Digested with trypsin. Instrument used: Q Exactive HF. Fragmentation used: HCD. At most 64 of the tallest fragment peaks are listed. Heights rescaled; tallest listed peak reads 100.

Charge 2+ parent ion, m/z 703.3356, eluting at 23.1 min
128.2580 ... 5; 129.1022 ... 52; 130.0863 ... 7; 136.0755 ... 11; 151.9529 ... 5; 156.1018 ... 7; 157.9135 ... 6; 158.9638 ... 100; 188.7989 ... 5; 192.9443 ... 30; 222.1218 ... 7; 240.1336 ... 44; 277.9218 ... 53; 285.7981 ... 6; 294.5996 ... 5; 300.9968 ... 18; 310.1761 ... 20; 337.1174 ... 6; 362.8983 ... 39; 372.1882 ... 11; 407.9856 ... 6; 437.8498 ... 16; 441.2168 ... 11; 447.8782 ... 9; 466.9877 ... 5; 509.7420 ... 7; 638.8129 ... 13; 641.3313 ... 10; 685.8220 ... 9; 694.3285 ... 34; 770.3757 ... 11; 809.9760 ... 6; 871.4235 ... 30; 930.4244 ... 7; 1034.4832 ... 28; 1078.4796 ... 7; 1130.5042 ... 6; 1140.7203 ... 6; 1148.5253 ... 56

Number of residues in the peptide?
It has 10 residues.

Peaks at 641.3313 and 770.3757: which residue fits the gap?
Delta = 129.0444; match: glutamate (E) (residue mass 129.0426).

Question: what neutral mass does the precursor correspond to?
Evaluating 2 × (m/z − 1.00728) gives 1404.657 Da.

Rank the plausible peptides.
EKNYTEK(lac)MYK
Match confidence: 90%

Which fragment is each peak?
310.18 [y2], 441.22 [y3], 641.33 [y4], 770.38 [y5], 871.42 [y6], 1034.48 [y7], 1148.53 [y8], 638.81 [y9^2+], 372.19 [b3], 129.10 [y1-H2O], 130.09 [y1-NH3], 240.13 [b2-H2O], 1078.48 [b8-H2O], 694.33 [precursor-H2O^2+], 136.08 [Y immonium]

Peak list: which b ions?
b3.

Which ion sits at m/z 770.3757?
The annotation at m/z 770.3757 is y5, which stands for the last 5 residues (EKMYK), charge 1+.

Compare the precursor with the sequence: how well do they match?
Taking 703.3370 as the calculated m/z, the error equals -2.0 ppm.